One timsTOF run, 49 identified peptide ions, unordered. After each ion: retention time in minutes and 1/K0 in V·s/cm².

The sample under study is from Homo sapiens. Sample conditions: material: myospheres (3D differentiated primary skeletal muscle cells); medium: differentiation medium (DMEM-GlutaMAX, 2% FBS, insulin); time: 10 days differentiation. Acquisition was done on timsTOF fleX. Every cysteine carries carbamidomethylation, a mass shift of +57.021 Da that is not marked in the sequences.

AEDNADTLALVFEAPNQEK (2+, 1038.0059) RT 35.1 min; 1/K0 = 1.157
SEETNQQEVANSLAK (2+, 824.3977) RT 15.7 min; 1/K0 = 1.005
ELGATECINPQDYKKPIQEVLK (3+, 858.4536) RT 27.8 min; 1/K0 = 1.037
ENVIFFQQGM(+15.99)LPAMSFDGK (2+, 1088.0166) RT 38.3 min; 1/K0 = 1.186
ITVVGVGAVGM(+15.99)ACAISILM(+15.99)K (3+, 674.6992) RT 36.9 min; 1/K0 = 0.954
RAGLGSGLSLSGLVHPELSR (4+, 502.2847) RT 30.3 min; 1/K0 = 0.859
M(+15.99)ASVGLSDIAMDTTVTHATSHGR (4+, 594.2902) RT 24.6 min; 1/K0 = 0.864
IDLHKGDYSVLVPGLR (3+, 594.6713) RT 29.3 min; 1/K0 = 0.885
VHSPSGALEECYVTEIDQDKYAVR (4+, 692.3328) RT 26.6 min; 1/K0 = 0.880
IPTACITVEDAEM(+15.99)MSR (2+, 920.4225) RT 28.7 min; 1/K0 = 1.116
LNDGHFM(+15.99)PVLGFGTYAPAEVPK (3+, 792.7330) RT 32.9 min; 1/K0 = 1.018
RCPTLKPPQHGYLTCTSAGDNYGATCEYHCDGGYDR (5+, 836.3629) RT 18.7 min; 1/K0 = 1.022
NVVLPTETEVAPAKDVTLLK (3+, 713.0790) RT 30.9 min; 1/K0 = 0.950
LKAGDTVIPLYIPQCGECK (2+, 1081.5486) RT 31.6 min; 1/K0 = 1.198
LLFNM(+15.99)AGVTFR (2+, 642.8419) RT 32.5 min; 1/K0 = 0.922
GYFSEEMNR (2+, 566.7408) RT 19.7 min; 1/K0 = 0.866
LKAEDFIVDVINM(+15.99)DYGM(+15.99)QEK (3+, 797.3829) RT 38.4 min; 1/K0 = 0.921
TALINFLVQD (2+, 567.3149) RT 41.7 min; 1/K0 = 0.877
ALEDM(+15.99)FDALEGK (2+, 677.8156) RT 29.1 min; 1/K0 = 0.947
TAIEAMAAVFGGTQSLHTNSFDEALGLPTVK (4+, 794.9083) RT 41.6 min; 1/K0 = 1.062
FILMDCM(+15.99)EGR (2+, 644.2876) RT 26.4 min; 1/K0 = 0.914
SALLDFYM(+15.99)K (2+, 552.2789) RT 30.3 min; 1/K0 = 0.856
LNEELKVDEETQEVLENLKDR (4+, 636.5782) RT 33.5 min; 1/K0 = 0.868
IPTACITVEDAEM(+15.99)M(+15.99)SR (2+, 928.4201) RT 24.1 min; 1/K0 = 1.089
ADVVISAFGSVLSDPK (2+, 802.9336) RT 36.7 min; 1/K0 = 1.065
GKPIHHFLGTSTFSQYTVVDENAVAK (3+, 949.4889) RT 24.4 min; 1/K0 = 1.016
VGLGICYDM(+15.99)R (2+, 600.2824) RT 23.2 min; 1/K0 = 0.899
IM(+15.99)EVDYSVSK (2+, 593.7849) RT 16.2 min; 1/K0 = 0.856
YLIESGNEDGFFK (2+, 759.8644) RT 31.1 min; 1/K0 = 1.000
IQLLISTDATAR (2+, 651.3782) RT 27.2 min; 1/K0 = 0.935
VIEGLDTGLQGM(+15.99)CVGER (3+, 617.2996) RT 25.2 min; 1/K0 = 0.854
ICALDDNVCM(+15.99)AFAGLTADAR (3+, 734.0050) RT 36.3 min; 1/K0 = 0.961
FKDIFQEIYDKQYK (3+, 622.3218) RT 30.6 min; 1/K0 = 0.884
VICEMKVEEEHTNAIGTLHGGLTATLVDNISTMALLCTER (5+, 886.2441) RT 39.8 min; 1/K0 = 0.916
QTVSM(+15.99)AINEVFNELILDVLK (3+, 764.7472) RT 42.2 min; 1/K0 = 0.981
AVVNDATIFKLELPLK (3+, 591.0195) RT 36.5 min; 1/K0 = 0.856
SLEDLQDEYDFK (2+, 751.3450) RT 29.4 min; 1/K0 = 0.988
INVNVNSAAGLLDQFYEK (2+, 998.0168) RT 39.0 min; 1/K0 = 1.168
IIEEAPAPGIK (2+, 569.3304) RT 18.7 min; 1/K0 = 0.869
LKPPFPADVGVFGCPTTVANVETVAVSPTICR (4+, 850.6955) RT 37.5 min; 1/K0 = 1.024
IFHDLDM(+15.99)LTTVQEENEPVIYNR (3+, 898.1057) RT 31.1 min; 1/K0 = 0.962
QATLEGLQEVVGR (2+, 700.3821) RT 29.8 min; 1/K0 = 0.959
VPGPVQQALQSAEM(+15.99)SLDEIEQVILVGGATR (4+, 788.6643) RT 42.2 min; 1/K0 = 0.978
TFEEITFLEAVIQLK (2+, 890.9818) RT 42.1 min; 1/K0 = 1.178
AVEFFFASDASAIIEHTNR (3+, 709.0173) RT 37.8 min; 1/K0 = 0.958
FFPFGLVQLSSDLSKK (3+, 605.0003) RT 40.8 min; 1/K0 = 0.881
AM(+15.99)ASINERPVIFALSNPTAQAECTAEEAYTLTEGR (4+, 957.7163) RT 39.1 min; 1/K0 = 1.130
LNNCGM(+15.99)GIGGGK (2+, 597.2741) RT 7.8 min; 1/K0 = 0.851
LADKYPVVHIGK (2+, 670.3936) RT 17.8 min; 1/K0 = 0.988